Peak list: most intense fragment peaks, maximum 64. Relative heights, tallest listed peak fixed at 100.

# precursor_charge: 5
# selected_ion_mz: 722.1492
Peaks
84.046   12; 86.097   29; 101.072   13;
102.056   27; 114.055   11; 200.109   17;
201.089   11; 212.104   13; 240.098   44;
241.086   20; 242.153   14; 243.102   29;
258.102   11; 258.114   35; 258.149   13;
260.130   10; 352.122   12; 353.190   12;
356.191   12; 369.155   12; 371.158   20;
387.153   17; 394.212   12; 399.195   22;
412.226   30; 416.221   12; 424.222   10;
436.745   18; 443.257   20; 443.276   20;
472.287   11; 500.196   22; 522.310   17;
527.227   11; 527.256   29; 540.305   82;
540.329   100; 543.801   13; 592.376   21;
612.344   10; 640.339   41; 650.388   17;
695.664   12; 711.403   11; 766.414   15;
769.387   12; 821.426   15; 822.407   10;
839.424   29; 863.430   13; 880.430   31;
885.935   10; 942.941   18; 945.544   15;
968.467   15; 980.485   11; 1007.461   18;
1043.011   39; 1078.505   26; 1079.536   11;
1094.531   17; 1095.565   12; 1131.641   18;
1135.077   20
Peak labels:
mz,ion
443.257,y4
540.305,y5
885.935,y15²⁺
942.941,y16²⁺
1007.461,y17²⁺
695.664,y18³⁺
1078.505,y19²⁺
1079.536,y29³⁺
114.055,b1
243.102,b2
371.158,b3
500.196,b4
258.149,y2-NH3
387.153,int. EQE
394.212,int. PPAQ
84.046,immonium E-H2O
86.097,immonium L/I
101.072,immonium Q
102.056,immonium E
Peptide: [Acetyl]-AEQEPTAEQLAQIAAENEEDEHSVNYKPPAQK (90%)
Molecular formula: C153H236N42O59
Calculated mass: 3605.6758 Da
Error: +9.4 ppm
Cleavages seen: 11 of 31
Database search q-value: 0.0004
Protein: Rho GDP-dissociation inhibitor 1 (ARHGDIA, P52565)
Residues: 2-33

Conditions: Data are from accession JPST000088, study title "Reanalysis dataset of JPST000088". Species of origin: Homo sapiens. Raw data were re-searched with three search engines and a combined score under target-decoy FDR control. Runs are repeated analyses of the same fibroblast line, with no experimental groups. The protease here was trypsin. Instrument of acquisition: TripleTOF 5600.